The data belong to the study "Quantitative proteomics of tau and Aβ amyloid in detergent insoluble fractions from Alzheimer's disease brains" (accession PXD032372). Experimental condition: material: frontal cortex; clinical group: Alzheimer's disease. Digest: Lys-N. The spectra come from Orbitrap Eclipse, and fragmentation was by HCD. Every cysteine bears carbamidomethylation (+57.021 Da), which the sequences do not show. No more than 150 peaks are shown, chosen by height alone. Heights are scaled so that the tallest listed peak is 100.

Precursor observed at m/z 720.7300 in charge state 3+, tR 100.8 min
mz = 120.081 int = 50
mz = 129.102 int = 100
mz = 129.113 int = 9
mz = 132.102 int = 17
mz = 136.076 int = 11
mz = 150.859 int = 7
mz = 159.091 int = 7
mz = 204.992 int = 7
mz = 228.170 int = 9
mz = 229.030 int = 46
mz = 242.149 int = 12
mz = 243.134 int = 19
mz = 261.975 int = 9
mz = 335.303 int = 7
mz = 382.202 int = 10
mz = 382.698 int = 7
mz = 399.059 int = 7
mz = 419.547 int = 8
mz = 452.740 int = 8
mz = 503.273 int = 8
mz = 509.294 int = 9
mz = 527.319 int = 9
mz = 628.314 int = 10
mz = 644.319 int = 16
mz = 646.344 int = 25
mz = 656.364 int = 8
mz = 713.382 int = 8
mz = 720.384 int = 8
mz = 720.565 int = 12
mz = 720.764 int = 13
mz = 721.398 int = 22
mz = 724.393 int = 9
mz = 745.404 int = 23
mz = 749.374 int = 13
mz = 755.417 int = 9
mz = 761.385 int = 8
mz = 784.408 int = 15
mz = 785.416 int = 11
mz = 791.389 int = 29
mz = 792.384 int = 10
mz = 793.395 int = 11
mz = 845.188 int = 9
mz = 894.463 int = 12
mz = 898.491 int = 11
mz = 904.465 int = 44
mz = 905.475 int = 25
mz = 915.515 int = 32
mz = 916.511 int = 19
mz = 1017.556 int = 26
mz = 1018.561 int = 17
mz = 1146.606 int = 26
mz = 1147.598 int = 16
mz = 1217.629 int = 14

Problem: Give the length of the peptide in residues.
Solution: 18 residues long.

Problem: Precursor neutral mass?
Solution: Mass (neutral) 2159.168 Da, computed as (m/z − 1.00728) × 3.

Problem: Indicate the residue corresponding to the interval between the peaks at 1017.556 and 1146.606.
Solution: With a residue mass of 129.043, glutamate (E) matches the gap of 129.050.

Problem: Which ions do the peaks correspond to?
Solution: 120.081 = imm. F; 132.102 = y1; 228.170 = int. VK; 242.149 = y2-H2O; 243.134 = y2-NH3; 452.740 = b7++; 644.319 = b5; 646.344 = y5; 745.404 = y6; 791.389 = b6; 894.463 = y15-NH3++; 898.491 = y8-NH3; 904.465 = b7; 905.475 = b7 M+1; 915.515 = y8; 916.511 = y8 M+1; 1017.556 = b8; 1018.561 = b8 M+1; 1146.606 = b9

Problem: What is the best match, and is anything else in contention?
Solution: KNICQFLLEVGIVKEEQL (prob. 0.99)

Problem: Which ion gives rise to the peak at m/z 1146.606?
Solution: The ion at m/z 1146.606 is b9, corresponding to the first 9 residues (KNICQFLLE), charge 1+.